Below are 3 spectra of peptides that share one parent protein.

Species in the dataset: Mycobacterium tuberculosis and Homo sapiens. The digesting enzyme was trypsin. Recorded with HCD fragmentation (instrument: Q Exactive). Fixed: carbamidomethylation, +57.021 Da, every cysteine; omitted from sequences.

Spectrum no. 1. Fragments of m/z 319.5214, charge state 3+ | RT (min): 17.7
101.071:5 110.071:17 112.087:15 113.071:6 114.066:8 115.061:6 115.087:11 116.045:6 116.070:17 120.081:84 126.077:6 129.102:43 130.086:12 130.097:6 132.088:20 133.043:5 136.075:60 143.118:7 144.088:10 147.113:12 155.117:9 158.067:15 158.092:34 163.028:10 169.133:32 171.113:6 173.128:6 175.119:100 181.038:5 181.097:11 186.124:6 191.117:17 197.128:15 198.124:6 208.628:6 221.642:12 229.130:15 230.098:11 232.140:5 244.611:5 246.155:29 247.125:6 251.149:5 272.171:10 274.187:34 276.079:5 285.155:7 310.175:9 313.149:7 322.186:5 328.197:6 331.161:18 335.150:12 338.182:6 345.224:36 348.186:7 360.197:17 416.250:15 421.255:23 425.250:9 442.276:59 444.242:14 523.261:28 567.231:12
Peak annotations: 175.12: y1; 246.16: y2; 345.22: y3; 442.28: y4; 221.64: y4^2; 331.16: b3; 444.24: b4; 158.09: y1-NH3; 229.13: y2-NH3; 328.20: y3-NH3; 425.25: y4-NH3; 198.12: b2-H2O; 313.15: b3-H2O; 416.25: a4; 112.09: imm R-NH3
Assignment: KSDIAPVAR
Assignment confidence: confident, 99%

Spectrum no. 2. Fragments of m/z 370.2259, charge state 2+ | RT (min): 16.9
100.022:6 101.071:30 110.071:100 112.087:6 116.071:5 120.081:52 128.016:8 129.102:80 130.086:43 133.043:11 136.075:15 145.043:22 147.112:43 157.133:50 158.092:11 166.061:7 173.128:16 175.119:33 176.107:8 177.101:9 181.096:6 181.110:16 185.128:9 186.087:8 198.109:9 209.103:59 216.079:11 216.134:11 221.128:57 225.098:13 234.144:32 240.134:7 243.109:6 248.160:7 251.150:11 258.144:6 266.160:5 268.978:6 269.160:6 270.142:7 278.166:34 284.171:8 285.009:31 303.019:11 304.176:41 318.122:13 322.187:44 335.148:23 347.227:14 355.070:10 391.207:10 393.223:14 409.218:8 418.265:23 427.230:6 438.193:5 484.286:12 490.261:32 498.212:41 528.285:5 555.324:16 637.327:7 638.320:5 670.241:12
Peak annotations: 147.11: y1; 234.14: y2; 347.23: y3; 418.27: y4; 555.32: y5; 278.17: y5^2; 185.13: b2; 322.19: b3; 393.22: b4; 129.10: y1-H2O; 130.09: y1-NH3; 216.13: y2-H2O; 269.16: y5-H2O^2; 304.18: b3-H2O; 157.13: a2; 409.22: internal HALS; 110.07: imm H
Assignment: ALHALSK
Assignment confidence: confident, 98%

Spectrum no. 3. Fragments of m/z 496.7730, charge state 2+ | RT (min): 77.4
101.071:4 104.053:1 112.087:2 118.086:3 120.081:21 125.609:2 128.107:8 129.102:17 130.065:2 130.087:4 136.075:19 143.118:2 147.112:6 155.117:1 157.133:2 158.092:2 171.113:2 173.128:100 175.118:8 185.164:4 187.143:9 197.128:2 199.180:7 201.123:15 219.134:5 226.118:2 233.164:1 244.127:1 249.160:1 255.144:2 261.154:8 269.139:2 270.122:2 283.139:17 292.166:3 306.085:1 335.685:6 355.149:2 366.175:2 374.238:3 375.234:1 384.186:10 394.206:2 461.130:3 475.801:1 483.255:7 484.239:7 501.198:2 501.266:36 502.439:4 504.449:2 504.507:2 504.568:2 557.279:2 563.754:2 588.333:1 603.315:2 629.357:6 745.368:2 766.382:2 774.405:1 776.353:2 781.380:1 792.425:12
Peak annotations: 118.09: y1; 219.13: y2; 501.27: y5; 629.36: y6; 792.43: y7; 201.12: b2; 774.41: b7; 483.26: y5-H2O; 484.24: y5-NH3; 173.13: a2; 283.14: internal PGQ; 292.17: internal YK; 384.19: internal PGQT; 101.07: imm Q; 136.08: imm Y
Assignment: SIYKPGQTV
Assignment confidence: confident, 98%

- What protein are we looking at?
  Alpha-2-macroglobulin (A2M, P01023, Homo sapiens).

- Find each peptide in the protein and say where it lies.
  SIYKPGQTV (136-144), KSDIAPVAR (531-539), ALHALSK (1257-1263).

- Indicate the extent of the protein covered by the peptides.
  covered=25; length=1474 residues; coverage=2%